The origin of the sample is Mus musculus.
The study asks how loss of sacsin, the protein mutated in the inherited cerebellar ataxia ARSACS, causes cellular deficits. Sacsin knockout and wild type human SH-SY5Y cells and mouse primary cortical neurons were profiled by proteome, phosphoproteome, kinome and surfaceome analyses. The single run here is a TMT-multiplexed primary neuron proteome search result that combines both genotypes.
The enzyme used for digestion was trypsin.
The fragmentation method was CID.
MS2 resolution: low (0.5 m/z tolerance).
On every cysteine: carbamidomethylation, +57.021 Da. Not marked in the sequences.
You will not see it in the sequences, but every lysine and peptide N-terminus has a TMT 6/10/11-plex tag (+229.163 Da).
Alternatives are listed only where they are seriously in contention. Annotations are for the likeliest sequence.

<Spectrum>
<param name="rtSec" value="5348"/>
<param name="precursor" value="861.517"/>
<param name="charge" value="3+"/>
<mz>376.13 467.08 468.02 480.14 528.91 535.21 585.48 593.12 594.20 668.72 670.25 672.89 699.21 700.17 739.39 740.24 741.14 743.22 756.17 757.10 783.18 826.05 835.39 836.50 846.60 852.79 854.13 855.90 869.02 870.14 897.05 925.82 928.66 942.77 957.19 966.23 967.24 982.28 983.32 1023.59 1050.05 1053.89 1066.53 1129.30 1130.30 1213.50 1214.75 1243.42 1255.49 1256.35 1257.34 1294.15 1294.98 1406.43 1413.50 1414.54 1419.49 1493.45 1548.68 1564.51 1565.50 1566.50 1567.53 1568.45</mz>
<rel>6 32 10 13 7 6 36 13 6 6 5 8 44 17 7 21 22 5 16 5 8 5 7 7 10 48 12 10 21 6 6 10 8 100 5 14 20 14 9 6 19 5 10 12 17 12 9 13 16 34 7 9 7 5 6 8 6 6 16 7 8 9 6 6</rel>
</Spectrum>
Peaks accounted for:
376.13: y1
699.21: y4
528.91: y5^2
585.48: y6^2
743.22: y9^2
957.19: y13^2
942.77: b13^2
982.28: b14-H2O^2
855.90: parent-H2O^3
700.17: y4 13C
Best candidate: NVNLIEVSLSDLKPPEK
Match probability: 99%
Formula: C108[13C]12H203N24[15N]3O34; Theoretical neutral mass: 2581.5299 Da; Intensity explained: 28%; Cleavages seen: 6 of 16; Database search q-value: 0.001; Protein: Calmodulin-regulated spectrin-associated protein 2 (Camsap2, Q8C1B1); Location: 1092-1108; Measured neutral mass: 2581.529 Da; Residues whose order the peaks leave open: N1-L4, I5-S8, L9-D11, P14-E16